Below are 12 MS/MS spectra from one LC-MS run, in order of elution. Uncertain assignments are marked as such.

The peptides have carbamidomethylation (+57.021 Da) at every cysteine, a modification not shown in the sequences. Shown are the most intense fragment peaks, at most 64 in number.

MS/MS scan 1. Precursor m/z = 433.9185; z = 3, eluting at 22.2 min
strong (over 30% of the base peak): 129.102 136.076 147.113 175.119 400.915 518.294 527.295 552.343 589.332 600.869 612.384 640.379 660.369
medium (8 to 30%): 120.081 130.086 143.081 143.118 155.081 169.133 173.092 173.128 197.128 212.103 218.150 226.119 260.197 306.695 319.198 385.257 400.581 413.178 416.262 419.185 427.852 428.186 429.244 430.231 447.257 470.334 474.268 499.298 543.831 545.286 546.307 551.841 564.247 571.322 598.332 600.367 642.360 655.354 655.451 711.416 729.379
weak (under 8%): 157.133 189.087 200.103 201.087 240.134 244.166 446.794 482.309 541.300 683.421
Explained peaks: y1 = 147.113, y2 = 218.150, y3 = 319.198, y4 = 447.257, y5 = 518.294, y6 = 589.332, y7 = 660.369, b5 = 527.295, b6 = 640.379, b7 = 711.416, y1-H2O = 129.102, y1-NH3 = 130.086, y4-H2O = 429.244, y4-NH3 = 430.231, y6-H2O = 571.322, y7-H2O = 642.360, a5 = 499.298, a6 = 612.384, a7 = 683.421
Proposed peptide: LREAGIAAAQTAK
Reliability: very strong
Other contenders: none
Residues whose order the peaks leave open: L1-G5

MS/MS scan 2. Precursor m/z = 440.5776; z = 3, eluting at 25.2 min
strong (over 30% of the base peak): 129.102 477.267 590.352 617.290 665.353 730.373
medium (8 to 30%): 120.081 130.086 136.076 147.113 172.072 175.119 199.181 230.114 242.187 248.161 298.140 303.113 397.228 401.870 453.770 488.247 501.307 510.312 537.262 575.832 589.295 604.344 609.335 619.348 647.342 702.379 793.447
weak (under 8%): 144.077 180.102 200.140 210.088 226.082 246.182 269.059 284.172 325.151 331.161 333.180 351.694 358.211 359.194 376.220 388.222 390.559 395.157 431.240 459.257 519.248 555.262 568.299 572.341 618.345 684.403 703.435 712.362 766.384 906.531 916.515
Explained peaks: y1 = 147.113, y2 = 248.161, y3 = 376.220, y4 = 477.267, y5 = 590.352, y6 = 703.435, b4 = 488.247, b5 = 617.290, b6 = 730.373, y1-H2O = 129.102, y1-NH3 = 130.086, y3-H2O = 358.211, y3-NH3 = 359.194, y4-H2O = 459.257, y5-H2O = 572.341, b6-H2O = 712.362, a5 = 589.295, a6 = 702.379, int. TQ = 230.114, int. TQT = 331.161
Proposed peptide: TRTEELITQTK
Reliability: very strong
Other contenders: none
Residues whose order the peaks leave open: T1-E4
Another precursor seems to contribute: NGMILKPHFHK [z=3] - b2 = 172.072, y2 = 284.172, b3 = 303.113, y3 = 431.240, y4 = 568.299, y5 = 665.353, y6 = 793.447, y7 = 906.531

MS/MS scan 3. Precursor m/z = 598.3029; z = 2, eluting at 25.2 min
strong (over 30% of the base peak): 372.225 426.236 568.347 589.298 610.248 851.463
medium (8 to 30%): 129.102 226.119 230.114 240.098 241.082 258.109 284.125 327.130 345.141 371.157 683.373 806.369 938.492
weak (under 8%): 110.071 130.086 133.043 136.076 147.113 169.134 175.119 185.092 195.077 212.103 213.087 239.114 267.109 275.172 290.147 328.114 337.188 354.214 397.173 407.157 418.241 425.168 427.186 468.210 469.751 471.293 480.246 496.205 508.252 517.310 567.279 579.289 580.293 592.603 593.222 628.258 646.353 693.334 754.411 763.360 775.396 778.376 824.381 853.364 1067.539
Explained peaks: y1 = 147.113, y2 = 275.172, y3 = 372.225, y4 = 471.293, y5 = 568.347, y6 = 683.373, y7 = 754.411, y8 = 851.463, y8^2 = 426.236, y9 = 938.492, y9^2 = 469.751, y10 = 1067.539, b2 = 258.109, b3 = 345.141, b6 = 628.258, b8 = 824.381, y1-H2O = 129.102, y1-NH3 = 130.086, y3-H2O = 354.214, b2-H2O = 240.098, b2-NH3 = 241.082, b3-H2O = 327.130, b3-NH3 = 328.114, b4-NH3 = 425.168, b5-NH3 = 496.205, b6-H2O = 610.248, b8-H2O = 806.369, a2 = 230.114, precursor-H2O^2 = 589.298, int. SP = 185.092, int. DP = 213.087, int. PQ = 226.119, int. PAD = 284.125, int. SPAD = 371.157, int. PADPV = 480.246
Proposed peptide: QESPADPVPQK
Reliability: very strong
Other contenders: none
Residues whose order the peaks leave open: none
Another precursor seems to contribute: HELQANCYEEVKDR [z=3] - y1 = 175.119, b2 = 267.109, y2 = 290.147, y3 = 418.241, b4 = 508.252, y4 = 517.310, b5 = 579.289, y5 = 646.353, b6 = 693.334, y6 = 775.396, b7 = 853.364

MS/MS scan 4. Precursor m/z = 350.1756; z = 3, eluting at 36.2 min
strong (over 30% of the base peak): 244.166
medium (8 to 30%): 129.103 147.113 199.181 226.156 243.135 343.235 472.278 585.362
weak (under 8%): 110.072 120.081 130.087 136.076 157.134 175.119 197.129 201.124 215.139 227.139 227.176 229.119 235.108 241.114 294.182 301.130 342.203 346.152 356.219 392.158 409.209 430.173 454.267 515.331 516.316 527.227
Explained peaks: y1 = 147.113, y2 = 294.182, y3 = 409.209, b2 = 301.130, b3 = 430.173, b4 = 527.227, y1-H2O = 129.103, y1-NH3 = 130.087, imm. H = 110.072, imm. F = 120.081, imm. Y = 136.076
Proposed peptide: YHEPIDFK
Reliability: moderate
Other contenders: YHEPLDFK (very weak)

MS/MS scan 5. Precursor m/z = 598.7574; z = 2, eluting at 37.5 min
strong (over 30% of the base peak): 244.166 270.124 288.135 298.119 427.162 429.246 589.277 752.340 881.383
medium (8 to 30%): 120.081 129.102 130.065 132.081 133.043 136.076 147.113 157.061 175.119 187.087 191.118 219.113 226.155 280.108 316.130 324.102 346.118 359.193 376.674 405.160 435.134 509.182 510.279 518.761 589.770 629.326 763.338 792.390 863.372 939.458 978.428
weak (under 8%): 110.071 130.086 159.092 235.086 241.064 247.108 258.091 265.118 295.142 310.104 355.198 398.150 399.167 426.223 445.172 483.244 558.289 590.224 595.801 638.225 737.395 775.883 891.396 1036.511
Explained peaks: y1 = 147.113, y2 = 244.166, y4 = 429.246, y5 = 589.277, y5^2 = 295.142, y6 = 752.340, y6^2 = 376.674, y7 = 881.383, b2 = 316.130, b3 = 445.172, y1-H2O = 129.102, y1-NH3 = 130.086, y2-H2O = 226.155, y3-NH3 = 355.198, y7-H2O = 863.372, b2-H2O = 298.119, b3-H2O = 427.162, b4-H2O = 590.224, a2 = 288.135, int. YC = 324.102, int. CGQ = 346.118, int. YCGQ = 509.182, imm. C(cam) = 133.043, imm. Y = 136.076, imm. W = 159.092
Proposed peptide: EWEYCGQPK
Reliability: very strong
Other contenders: none
Residues whose order the peaks leave open: E1-W2, G6-Q7
Another precursor seems to contribute: CPFYAAQPDK [z=2] - b2 = 258.091, y3 = 359.193, b3 = 405.160, y5 = 558.289, y6 = 629.326, y7 = 792.390, y8 = 939.458, y9 = 1036.511

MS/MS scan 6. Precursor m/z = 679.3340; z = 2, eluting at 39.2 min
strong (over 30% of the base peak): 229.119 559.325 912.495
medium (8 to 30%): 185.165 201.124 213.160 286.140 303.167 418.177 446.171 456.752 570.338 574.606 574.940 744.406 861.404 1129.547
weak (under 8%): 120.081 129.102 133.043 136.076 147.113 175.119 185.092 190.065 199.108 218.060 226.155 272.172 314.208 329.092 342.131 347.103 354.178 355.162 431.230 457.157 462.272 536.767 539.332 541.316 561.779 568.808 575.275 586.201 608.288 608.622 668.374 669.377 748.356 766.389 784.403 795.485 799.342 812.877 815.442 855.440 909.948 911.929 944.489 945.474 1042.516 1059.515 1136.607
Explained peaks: y1 = 147.113, y4 = 462.272, y5 = 559.325, y7 = 744.406, y8 = 815.442, y9 = 912.495, y9^2 = 456.752, y10^2 = 536.767, y11 = 1129.547, b2 = 229.119, b3 = 286.140, b4 = 446.171, b8 = 799.342, y1-H2O = 129.102, a2 = 201.124, a4 = 418.177, int. GC-CO = 190.065, int. GC = 218.060, int. EGC-H2O = 329.092, int. EGC = 347.103, int. PAGQ = 354.178, imm. F = 120.081, imm. C(cam) = 133.043
Proposed peptide: VEGCPAGQPPFAK
Reliability: very strong
Other contenders: none
Residues whose order the peaks leave open: V1-E2, G7-Q8, P10-A12

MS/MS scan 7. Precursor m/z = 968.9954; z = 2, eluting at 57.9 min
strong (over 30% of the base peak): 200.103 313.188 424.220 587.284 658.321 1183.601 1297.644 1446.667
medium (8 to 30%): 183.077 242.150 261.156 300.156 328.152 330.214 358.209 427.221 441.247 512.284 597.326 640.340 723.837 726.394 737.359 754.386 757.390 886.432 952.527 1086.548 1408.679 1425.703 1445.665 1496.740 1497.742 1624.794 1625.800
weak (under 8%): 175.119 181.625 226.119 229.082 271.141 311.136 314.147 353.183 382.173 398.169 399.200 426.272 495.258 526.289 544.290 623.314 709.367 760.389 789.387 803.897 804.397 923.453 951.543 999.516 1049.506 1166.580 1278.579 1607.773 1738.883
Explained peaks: y2 = 261.156, y3 = 424.220, y4 = 587.284, y5 = 658.321, y6 = 757.390, y7 = 886.432, y8 = 999.516, y9 = 1086.548, y10 = 1183.601, y11 = 1297.644, y12 = 1425.703, y13 = 1496.740, y14 = 1624.794, b2 = 200.103, b3 = 313.188, b4 = 441.247, b5 = 512.284, b6 = 640.340, b7 = 754.386, y10-NH3 = 1166.580, y12-NH3 = 1408.679, y14-NH3 = 1607.773, y14-H2O^2 = 803.897, y14-NH3^2 = 804.397, b2-NH3 = 183.077, b5-NH3 = 495.258, b6-NH3 = 623.314, b7-NH3 = 737.359, a7 = 726.394, int. QI = 242.150, int. EVA = 300.156, int. AQN = 314.147, int. AYY = 398.169, int. PSIE = 427.221, int. PSIEV = 526.289, int. PSIEVA = 597.326, y13+i = 1497.742, y14+i = 1625.800
Proposed peptide: AQIQAQNPSIEVAYYNK
Reliability: very strong
Other contenders: none
Organism: Cricetulus griseus | Residues whose order the peaks leave open: A1-Q2, N16-K17

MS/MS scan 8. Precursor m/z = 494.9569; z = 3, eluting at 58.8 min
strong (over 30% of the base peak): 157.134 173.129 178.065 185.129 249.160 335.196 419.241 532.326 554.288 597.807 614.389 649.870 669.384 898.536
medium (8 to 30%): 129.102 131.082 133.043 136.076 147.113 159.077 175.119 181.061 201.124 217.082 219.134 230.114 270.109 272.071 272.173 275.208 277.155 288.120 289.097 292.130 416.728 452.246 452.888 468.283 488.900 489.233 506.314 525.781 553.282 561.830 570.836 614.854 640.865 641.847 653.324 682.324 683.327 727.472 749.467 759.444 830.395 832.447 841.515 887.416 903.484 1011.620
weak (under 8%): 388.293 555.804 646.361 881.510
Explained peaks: y1 = 147.113, y2 = 275.208, y3 = 388.293, y5 = 614.389, y6 = 727.472, y7 = 841.515, y8 = 898.536, y9 = 1011.620, y9^2 = 506.314, y10^2 = 570.836, y12^2 = 649.870, b2 = 185.129, y1-H2O = 129.102, y8-NH3 = 881.510, y10-H2O^2 = 561.830, y12-H2O^2 = 640.865, a2 = 157.134, int. ASE-H2O = 270.109, int. ASE = 288.120, int. PELK = 468.283
Proposed peptide: AIASELGNLPELKK
Reliability: very strong
Other contenders: none
Residues whose order the peaks leave open: A1-I2, A3-S4, P10-E11
Another precursor seems to contribute: CQSGFAYHLFPR [z=3] - y1 = 175.119, y2 = 272.173, b2 = 289.097, y3 = 419.241, y4 = 532.326, y5 = 669.384, y6 = 832.447, y7 = 903.484

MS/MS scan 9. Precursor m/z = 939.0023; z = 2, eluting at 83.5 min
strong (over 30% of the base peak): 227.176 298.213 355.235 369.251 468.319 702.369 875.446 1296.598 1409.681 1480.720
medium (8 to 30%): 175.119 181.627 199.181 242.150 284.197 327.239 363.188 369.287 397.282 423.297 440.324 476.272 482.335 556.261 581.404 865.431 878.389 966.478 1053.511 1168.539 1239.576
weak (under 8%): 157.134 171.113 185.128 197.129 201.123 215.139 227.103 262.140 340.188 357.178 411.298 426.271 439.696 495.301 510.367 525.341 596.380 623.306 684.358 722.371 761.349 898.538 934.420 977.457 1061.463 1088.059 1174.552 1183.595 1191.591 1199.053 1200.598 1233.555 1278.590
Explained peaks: y2 = 262.140, y3 = 363.188, y4 = 476.272, y6 = 702.369, y7 = 865.431, y8 = 966.478, y9 = 1053.511, y10 = 1168.539, y11 = 1239.576, y12 = 1296.598, y13 = 1409.681, y14 = 1480.720, b2 = 227.176, b3 = 298.213, b4 = 397.282, b5 = 468.319, b6 = 581.404, y6-H2O = 684.358, y12-H2O = 1278.590, a2 = 199.181, a4 = 369.287, a5 = 440.324, int. LA-CO = 157.134, int. AV = 171.113, int. LA = 185.128, int. LT-H2O = 197.129, int. LT = 215.139, int. PE = 227.103, int. AVA = 242.150, int. LAV = 284.197, int. PEL = 340.188, int. LAVA = 355.235, int. IGAD = 357.178, int. PELTD = 556.261
Proposed peptide: LLAVAIGADSTYPELTDK
Reliability: very strong
Other contenders: none
Residues whose order the peaks leave open: P13-E14, D17-K18

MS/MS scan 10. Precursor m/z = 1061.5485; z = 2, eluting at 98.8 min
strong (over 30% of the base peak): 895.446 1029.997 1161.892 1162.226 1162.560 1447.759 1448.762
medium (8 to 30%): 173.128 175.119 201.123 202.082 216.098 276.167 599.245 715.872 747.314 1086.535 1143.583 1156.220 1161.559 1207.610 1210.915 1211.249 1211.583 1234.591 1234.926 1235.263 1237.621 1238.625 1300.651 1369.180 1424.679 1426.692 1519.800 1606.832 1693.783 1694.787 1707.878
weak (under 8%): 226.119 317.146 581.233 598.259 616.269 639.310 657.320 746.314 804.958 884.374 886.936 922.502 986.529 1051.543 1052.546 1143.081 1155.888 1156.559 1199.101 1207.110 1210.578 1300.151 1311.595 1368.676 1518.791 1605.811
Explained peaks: y1 = 175.119, y8 = 922.502, y9 = 1051.543, y10 = 1237.621, y12 = 1447.759, y13 = 1518.791, b2 = 201.123, y12-NH3^2 = 715.872, b7-H2O = 657.320, a2 = 173.128, precursor-H2O^2 = 1052.546
Proposed peptide: TVSQTSAPIWEESASFLIR
Reliability: strong
Other contenders: none
Organism: Cricetulus griseus | Residues whose order the peaks leave open: T1-V2, S3-S6, P8-I9, E12-I18

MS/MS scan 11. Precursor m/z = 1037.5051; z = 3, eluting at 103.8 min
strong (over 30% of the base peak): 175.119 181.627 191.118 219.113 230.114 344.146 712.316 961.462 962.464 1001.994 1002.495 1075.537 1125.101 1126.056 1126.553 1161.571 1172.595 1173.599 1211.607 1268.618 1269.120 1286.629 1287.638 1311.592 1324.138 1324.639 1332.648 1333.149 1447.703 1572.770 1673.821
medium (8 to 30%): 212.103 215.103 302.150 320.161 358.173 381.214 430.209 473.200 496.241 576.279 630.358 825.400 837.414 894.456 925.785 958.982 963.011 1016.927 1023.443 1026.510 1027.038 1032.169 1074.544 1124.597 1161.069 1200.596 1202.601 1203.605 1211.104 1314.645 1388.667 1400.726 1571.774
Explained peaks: y3 = 381.214, y4 = 496.241, y6 = 712.316, y7 = 825.400, y9 = 1075.537, y10 = 1172.595, y11 = 1286.629, y14 = 1571.774, y21^2 = 1161.069, b2 = 219.113, b3 = 320.161, b5 = 576.279, b9 = 962.464, y11-H2O = 1268.618, b3-H2O = 302.150, b4-H2O = 430.209, a2 = 191.118, int. TQQ = 358.173, int. TQQD = 473.200, y11+i = 1287.638
Proposed peptide: AFTQQDVATFSELTGDINPLHISEDYAK
Reliability: strong
Other contenders: none
Organism: Cricetulus griseus | Residues whose order the peaks leave open: A1-F2, D6-V7, A8-T9, F10-T14, G15-I17, L20-H21, S23-E24, Y26-K28

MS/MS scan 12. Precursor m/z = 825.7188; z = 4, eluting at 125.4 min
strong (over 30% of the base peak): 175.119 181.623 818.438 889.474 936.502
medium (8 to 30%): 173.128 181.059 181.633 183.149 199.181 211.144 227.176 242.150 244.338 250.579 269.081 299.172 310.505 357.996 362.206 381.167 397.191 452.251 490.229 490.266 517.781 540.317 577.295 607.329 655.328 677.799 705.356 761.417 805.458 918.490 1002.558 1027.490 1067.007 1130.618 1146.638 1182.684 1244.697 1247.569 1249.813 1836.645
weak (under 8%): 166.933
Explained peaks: y3 = 362.206, y4 = 490.266, y5 = 577.295, y6 = 705.356, y7 = 818.438, y8 = 889.474, y9 = 1002.558, y10 = 1130.618, y23^2 = 1182.684, b3 = 299.172, b6 = 540.317, b9 = 805.458, b10 = 936.502, b12 = 1146.638, b5-NH3 = 452.251, b10-H2O = 918.490, int. PL-CO = 183.149, int. LL-CO = 199.181, int. PL = 211.144, int. LL = 227.176, int. LQ = 242.150, int. PPAM = 397.191, int. PPAMPL = 607.329
Proposed peptide: QGLLGAPPAMPLLSGPALSTALLQLALQSQSQK
Reliability: strong
Other contenders: none
Residues whose order the peaks leave open: Q1-L3, L4-A6, P7-A9, P11-L12, L13-L23, S31-K33

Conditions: The sample was sourced from Cricetulus griseus. A non-antibody-producing CHO-K1GS cell line was grown in shake flasks to compare the proteome of exponential and stationary growth phases. Cells were harvested at 96 h (exponential, n = 4 flasks) and at 168 h (stationary, n = 4 flasks) after seeding. Conditions of this sample: strain: CHO-K1GS (non-antibody producing); material: cell pellet; medium: CD FortiCHO with 4 mM L-glutamine; treatment: cycloheximide before harvest; dose: 100 µg/ml for 5 min; time: 96 h (exponential phase). Protein cleavage by trypsin. Instrument: Orbitrap Eclipse (fragmentation by HCD).